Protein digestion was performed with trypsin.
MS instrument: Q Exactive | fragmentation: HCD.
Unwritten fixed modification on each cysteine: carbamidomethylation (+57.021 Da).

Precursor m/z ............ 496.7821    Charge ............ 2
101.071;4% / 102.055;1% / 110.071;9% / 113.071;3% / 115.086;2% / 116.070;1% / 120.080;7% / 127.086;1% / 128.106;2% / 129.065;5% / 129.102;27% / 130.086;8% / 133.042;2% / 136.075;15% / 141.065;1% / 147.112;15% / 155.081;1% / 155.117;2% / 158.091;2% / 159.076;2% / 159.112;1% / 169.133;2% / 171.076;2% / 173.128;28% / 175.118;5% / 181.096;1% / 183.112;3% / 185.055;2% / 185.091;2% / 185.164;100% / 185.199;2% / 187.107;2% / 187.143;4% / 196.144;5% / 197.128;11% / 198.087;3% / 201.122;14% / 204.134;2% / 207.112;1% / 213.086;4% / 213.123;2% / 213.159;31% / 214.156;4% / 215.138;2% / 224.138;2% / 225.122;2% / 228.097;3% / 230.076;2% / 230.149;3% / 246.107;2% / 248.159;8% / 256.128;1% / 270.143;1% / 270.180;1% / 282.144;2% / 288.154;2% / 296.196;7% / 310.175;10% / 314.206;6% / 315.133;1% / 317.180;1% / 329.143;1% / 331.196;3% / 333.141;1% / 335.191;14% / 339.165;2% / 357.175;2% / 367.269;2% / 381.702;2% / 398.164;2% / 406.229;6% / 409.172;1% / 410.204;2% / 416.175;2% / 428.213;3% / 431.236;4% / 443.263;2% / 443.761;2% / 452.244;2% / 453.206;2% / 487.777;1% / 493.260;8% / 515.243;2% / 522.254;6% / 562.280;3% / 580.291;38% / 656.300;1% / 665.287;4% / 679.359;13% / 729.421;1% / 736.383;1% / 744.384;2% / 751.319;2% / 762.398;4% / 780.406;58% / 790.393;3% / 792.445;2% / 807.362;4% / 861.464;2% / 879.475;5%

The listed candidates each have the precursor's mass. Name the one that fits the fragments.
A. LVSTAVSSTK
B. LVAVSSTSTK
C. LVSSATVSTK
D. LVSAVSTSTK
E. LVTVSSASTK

E
Matched b and y ions per candidate: 6 for A, 6 for B, 6 for C, 6 for D and 11 for E.

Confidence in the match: near certain
Peaks accounted for:
147.112 y1
248.159 y2
335.191 y3
406.229 y4
493.260 y5
580.291 y6
679.359 y7
780.406 y8
879.475 y9
213.159 b2
314.206 b3
129.102 y1-H2O
130.086 y1-NH3
230.149 y2-H2O
317.180 y3-H2O
562.280 y6-H2O
762.398 y8-H2O
381.702 y8-H2O 2+
861.464 y9-H2O
431.236 y9-H2O 2+
296.196 b3-H2O
185.164 a2
487.777 precursor-H2O 2+
141.065 internal-SA-H2O
159.076 internal-SA
159.112 internal-VS-CO
173.128 internal-VT-CO
183.112 internal-VT-H2O
187.107 internal-VS
201.122 internal-VT
228.097 internal-SSA-H2O
246.107 internal-SSA
270.143 internal-TVS-H2O
288.154 internal-TVS
333.141 internal-SSAS